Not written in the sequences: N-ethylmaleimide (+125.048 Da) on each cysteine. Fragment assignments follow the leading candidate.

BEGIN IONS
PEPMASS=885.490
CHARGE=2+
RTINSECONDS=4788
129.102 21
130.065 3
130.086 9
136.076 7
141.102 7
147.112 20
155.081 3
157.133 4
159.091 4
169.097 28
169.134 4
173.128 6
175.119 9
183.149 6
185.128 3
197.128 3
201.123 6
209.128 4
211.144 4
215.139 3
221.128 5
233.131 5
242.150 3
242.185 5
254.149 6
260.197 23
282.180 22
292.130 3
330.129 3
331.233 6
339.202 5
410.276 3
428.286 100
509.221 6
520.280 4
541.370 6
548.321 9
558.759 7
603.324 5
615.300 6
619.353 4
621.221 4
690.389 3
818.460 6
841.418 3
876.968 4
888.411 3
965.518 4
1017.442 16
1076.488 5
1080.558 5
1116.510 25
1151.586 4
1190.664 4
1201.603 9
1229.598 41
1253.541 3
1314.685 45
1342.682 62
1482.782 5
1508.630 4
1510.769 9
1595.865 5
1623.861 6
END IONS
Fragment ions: y1 +K (147.112), y2 +L (260.197), y3 +A (331.233), y4 +P (428.286), y5 +I (541.370), b5 (603.324), b7 +GC (888.411), b8 +E (1017.442), b8²⁺ (509.221), b9 +V (1116.510), b9²⁺ (558.759), b10 +L (1229.598), b10²⁺ (615.300), b11 +I (1342.682), b13 +PA (1510.769), b14 +L (1623.861), y1-H2O (129.102), y1-NH3 (130.086), y2-H2O (242.185), y4-H2O (410.276), a10 (1201.603), a11 (1314.685), a13 (1482.782), a14 (1595.865), p-NH3²⁺ (876.968), PA-CO internal (141.102), AL-CO internal (157.133), PA internal (169.097), IP-CO internal (183.149), AL internal (185.128), IP internal (211.144), IPA internal (282.180)
Suggested sequence: RFGLEGCEVLIPALK
Certainty: probable, 90%
Molecular formula: C81H132N20O22S
Calculated mass: 1768.9546 Da
Bonds covered: 9 of 14
From protein: 2-oxoglutarate dehydrogenase complex component E1 (Ogdh, Q5XI78)
Position in protein: 277-291

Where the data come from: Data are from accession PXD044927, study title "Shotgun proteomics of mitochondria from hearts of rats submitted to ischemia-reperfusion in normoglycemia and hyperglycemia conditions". Origin (species): Rattus norvegicus. The sample: material: cardiac mitochondria; treatment: ex vivo ischemia-reperfusion; medium: hyperglycemic Krebs-Henseleit buffer. Peptides were generated by digestion with trypsin. Acquired on Q Exactive HF.